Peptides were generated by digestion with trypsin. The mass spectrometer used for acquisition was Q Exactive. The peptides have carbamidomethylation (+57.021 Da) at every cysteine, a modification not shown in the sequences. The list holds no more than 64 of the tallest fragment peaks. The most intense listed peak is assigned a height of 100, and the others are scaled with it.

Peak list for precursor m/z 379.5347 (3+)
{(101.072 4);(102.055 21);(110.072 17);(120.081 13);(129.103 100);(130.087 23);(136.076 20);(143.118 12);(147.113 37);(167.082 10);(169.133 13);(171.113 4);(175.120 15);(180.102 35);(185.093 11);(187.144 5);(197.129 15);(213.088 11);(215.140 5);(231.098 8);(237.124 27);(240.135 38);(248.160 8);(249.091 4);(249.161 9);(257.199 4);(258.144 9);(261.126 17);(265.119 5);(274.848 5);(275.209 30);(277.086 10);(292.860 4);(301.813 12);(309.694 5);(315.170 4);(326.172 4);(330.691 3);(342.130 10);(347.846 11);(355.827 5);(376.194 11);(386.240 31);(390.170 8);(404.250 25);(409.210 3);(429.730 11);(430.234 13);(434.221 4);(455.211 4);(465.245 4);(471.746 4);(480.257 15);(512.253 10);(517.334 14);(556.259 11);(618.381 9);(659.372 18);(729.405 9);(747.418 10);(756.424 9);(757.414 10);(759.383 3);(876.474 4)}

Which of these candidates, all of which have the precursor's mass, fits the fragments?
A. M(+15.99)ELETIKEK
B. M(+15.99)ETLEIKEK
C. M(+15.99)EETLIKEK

A
Totals of matched b and y ions: 8 for A, 4 for B and 4 for C.

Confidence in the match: probable, 95%
Marked peaks:
imm E 102.055
y1-H2O 129.103
y1-NH3 130.087
y1 147.113
b2-CH4SO 213.088
a2 249.091
y2-H2O 258.144
b2 277.086
y5++ 309.694
b3-CH4SO 326.172
y3-H2O 386.240
b3 390.170
y3 404.250
b4-CH4SO 455.211
y4 517.334
b5-CH4SO 556.259
y5 618.381
y6 747.418